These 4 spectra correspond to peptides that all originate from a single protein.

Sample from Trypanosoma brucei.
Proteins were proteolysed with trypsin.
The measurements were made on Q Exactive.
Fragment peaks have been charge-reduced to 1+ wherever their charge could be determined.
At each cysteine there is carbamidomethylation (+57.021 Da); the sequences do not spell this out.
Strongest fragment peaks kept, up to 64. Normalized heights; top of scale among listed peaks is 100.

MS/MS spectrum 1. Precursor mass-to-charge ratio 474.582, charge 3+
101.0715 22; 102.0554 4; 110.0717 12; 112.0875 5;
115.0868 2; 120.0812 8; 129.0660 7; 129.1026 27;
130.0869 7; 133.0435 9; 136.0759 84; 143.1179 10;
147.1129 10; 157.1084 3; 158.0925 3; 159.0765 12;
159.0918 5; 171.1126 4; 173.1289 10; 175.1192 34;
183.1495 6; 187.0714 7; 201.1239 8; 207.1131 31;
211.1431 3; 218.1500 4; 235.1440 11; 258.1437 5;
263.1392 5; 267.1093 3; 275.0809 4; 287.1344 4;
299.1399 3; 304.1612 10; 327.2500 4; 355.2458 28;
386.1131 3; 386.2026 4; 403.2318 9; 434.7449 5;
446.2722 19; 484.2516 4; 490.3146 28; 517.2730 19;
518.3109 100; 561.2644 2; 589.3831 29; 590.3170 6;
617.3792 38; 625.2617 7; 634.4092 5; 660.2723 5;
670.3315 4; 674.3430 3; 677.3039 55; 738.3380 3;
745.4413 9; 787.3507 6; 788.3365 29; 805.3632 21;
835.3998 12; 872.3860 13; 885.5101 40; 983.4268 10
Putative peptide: RVVYVQCNVER
Confidence in the match: 99%
Assignments:
| m/z | ion |
|---|---|
| 175.1192 | y1 |
| 304.1612 | y2 |
| 403.2318 | y3 |
| 517.2730 | y4 |
| 677.3039 | y5 |
| 805.3632 | y6 |
| 355.2458 | b3 |
| 518.3109 | b4 |
| 617.3792 | b5 |
| 745.4413 | b6 |
| 157.1084 | y1-H2O |
| 158.0925 | y1-NH3 |
| 287.1344 | y2-NH3 |
| 386.2026 | y3-NH3 |
| 660.2723 | y5-NH3 |
| 787.3507 | y6-H2O |
| 788.3365 | y6-NH3 |
| 120.0812 | b2-NH3(2+) |
| 327.2500 | a3 |
| 490.3146 | a4 |
| 589.3831 | a5 |
| 235.1440 | int. VY-CO |
| 263.1392 | int. VY |
| 275.0809 | int. CN |
| 101.0715 | imm Q |
| 102.0554 | imm E |
| 112.0875 | imm R-NH3 |
| 133.0435 | imm C(cam) |
| 136.0759 | imm Y |

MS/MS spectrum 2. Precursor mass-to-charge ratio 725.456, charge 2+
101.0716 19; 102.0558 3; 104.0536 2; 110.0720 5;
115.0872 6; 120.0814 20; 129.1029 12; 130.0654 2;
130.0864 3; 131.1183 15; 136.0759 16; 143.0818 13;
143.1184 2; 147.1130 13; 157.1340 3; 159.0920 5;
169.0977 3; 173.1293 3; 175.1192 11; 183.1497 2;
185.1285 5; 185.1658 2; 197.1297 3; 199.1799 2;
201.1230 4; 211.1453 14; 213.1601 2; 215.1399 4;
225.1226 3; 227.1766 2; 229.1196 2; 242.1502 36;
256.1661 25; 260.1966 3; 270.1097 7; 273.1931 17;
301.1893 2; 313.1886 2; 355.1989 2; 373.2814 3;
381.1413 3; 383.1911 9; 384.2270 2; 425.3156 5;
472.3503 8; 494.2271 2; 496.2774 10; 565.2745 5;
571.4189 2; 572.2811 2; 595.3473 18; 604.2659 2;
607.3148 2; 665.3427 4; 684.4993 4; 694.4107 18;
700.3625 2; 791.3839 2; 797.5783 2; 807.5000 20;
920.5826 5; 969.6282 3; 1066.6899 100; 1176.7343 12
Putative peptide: AALQPGDILVVLIK
Confidence in the match: 99%
Assignments:
| m/z | ion |
|---|---|
| 147.1130 | y1 |
| 260.1966 | y2 |
| 373.2814 | y3 |
| 472.3503 | y4 |
| 571.4189 | y5 |
| 684.4993 | y6 |
| 969.6282 | y9 |
| 1066.6899 | y10 |
| 143.0818 | b2 |
| 256.1661 | b3 |
| 384.2270 | b4 |
| 129.1029 | y1-H2O |
| 130.0864 | y1-NH3 |
| 1176.7343 | y11-H2O |
| 115.0872 | a2 |
| 270.1097 | int. PGD |
| 313.1886 | int. ALQ |
| 383.1911 | int. PGDI |
| 425.3156 | int. ILVV |
| 496.2774 | int. PGDIL |
| 595.3473 | int. PGDILV |
| 101.0716 | imm Q |

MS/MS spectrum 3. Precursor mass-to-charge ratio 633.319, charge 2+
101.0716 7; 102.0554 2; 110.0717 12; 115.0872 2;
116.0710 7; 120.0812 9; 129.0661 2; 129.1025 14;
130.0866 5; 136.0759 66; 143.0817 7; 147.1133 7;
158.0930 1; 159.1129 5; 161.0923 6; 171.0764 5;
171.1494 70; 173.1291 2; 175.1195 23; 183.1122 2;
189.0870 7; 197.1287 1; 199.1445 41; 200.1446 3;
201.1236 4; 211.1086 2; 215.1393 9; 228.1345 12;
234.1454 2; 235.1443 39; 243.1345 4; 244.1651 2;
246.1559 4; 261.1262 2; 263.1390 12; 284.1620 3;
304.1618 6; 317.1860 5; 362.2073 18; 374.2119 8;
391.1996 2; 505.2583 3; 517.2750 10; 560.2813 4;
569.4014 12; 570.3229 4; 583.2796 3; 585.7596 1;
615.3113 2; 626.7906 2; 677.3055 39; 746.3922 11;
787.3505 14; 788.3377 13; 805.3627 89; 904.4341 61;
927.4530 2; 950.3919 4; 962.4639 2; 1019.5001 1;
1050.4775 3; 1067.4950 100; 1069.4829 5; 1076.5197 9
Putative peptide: VVYVQCNVER
Confidence in the match: 99%
Assignments:
| m/z | ion |
|---|---|
| 175.1195 | y1 |
| 304.1618 | y2 |
| 517.2750 | y4 |
| 677.3055 | y5 |
| 805.3627 | y6 |
| 904.4341 | y7 |
| 1067.4950 | y8 |
| 199.1445 | b2 |
| 362.2073 | b3 |
| 158.0930 | y1-NH3 |
| 787.3505 | y6-H2O |
| 788.3377 | y6-NH3 |
| 1050.4775 | y8-NH3 |
| 171.1494 | a2 |
| 228.1345 | int. VQ |
| 235.1443 | int. VY-CO |
| 263.1390 | int. VY |
| 391.1996 | int. YVQ |
| 101.0716 | imm Q |
| 102.0554 | imm E |
| 136.0759 | imm Y |

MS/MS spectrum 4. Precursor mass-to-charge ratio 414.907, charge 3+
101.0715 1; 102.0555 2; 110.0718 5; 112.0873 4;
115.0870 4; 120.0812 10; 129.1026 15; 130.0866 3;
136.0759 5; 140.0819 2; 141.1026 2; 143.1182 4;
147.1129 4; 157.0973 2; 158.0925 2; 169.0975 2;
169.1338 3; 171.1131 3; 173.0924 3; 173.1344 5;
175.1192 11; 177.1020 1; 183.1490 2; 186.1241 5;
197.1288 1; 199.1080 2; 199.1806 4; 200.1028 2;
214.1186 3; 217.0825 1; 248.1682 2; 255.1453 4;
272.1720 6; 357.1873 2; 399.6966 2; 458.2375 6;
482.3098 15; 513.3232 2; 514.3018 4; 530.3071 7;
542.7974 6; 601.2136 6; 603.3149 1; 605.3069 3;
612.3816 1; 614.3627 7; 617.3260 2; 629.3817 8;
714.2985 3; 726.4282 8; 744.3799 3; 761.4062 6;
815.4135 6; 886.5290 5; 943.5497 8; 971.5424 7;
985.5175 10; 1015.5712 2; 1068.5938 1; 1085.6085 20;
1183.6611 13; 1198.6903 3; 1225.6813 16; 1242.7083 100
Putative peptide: RAETFRPIPR
Confidence in the match: 99%
Assignments:
| m/z | ion |
|---|---|
| 175.1192 | y1 |
| 272.1720 | y2 |
| 482.3098 | y4 |
| 886.5290 | y7 |
| 1015.5712 | y8 |
| 357.1873 | b3 |
| 458.2375 | b4 |
| 605.3069 | b5 |
| 761.4062 | b6 |
| 971.5424 | b8 |
| 1068.5938 | b9 |
| 158.0925 | y1-NH3 |
| 255.1453 | y2-NH3 |
| 744.3799 | b6-NH3 |
| 943.5497 | a8 |
| 1242.7083 | precursor |
| 102.0555 | imm E |
| 112.0873 | imm R-NH3 |
| 120.0812 | imm F |

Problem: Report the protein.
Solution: acireductone dioxygenase (Fe(2+)-requiring) (Tb11.55.0024, Q386Z8).

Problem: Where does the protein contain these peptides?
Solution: RAETFRPIPR (151-160), AALQPGDILVVLIK (219-232), RVVYVQCNVER (266-276), VVYVQCNVER (267-276).

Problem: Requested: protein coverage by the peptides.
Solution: 35 of 331 amino acid residues (11%).